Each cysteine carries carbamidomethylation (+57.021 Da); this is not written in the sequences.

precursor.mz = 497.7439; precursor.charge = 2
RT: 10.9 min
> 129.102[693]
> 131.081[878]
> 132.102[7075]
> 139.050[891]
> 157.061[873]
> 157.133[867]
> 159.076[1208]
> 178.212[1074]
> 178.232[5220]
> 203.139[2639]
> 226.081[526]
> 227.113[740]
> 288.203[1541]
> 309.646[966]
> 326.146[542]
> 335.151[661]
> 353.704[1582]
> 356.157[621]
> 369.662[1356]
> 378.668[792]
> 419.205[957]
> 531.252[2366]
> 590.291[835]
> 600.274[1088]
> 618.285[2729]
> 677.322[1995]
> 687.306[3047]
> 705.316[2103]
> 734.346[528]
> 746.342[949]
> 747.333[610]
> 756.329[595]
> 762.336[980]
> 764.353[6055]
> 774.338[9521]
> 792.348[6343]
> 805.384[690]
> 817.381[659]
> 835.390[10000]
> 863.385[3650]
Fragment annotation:
132.10: y1
203.14: y2
531.25: b5
618.29: b6
309.65: b6²⁺
705.32: b7
792.35: b8
863.39: b9
227.11: b2-NH3
356.16: b3-NH3
600.27: b6-H2O
687.31: b7-H2O
774.34: b8-H2O
590.29: a6
677.32: a7
764.35: a8
835.39: a9
131.08: TG-CO internal
159.08: TG internal
Candidates:
#1 SRETGSSSAL 99%
Mods: none
Molecular formula: C38H67N13O18
Mass error: +0.5 ppm
Matched intensity: 74%
Cleavages seen: 5 of 9
Termini: one end was not made by the enzyme
Residues the ladder does not order: S1-G5

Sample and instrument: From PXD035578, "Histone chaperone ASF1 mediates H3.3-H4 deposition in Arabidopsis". The sample comes from Arabidopsis thaliana. Co-immunoprecipitation of epitope-tagged ASF1 from young inflorescences; urea digestion with Lys-C and trypsin; C18 desalting; 140 min nano-LC gradient on an in-house ReproSil C18 column; Orbitrap Fusion/Lumos MS/MS. The sample: strain: Col-0; method: IP-MS, 140 min gradient, Orbitrap. Protease used: trypsin. Fragmentation used: HCD.